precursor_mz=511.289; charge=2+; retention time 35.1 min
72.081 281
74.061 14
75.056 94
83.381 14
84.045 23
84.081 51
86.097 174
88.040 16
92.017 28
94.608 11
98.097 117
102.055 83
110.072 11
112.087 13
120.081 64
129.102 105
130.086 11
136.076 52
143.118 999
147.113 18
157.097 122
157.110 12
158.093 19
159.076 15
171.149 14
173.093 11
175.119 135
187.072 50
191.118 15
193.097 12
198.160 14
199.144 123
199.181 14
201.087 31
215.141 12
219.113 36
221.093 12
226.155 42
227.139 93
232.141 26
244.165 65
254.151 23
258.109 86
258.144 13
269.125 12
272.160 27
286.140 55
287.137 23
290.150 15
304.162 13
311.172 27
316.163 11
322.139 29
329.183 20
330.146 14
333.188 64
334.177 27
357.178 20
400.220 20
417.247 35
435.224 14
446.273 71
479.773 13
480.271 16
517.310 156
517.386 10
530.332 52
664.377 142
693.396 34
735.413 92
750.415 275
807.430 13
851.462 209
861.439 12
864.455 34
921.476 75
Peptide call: [+57.0215]-ITGYIIER, 45%; [+57.0215]-ITGYLIER, 45%
Labelled peaks for the first candidate: 175.119: y1 +R, 304.162: y2 +E, 417.247: y3 +I, 530.332: y4 +I, 693.396: y5 +Y, 750.415: y6 +G, 851.462: y7 +T, 272.160: b2 +[+57.0215]-IT, 329.183: b3 +G, 157.110: y1-H2O, 158.093: y1-NH3, 287.137: y2-NH3, 400.220: y3-NH3, 254.151: b2-H2O, 311.172: b3-H2O, 143.118: a1, 244.165: a2, 159.076: internal TG, 193.097: internal GY-CO, 221.093: internal GY, 322.139: internal TGY, 334.177: internal GYI, 435.224: internal TGYI, 74.061: immonium T, 84.045: immonium E-H2O, 86.097: immonium L/I, 102.055: immonium E, 112.087: immonium R-NH3, 136.076: immonium Y

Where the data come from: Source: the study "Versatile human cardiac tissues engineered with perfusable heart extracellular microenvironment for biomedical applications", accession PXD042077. Species of origin: Sus scrofa domesticus. Conditions of this sample: material: decellularized heart extracellular matrix hydrogel. Digestion protease: trypsin. Note that the data were acquired on Q Exactive HF with HCD fragmentation.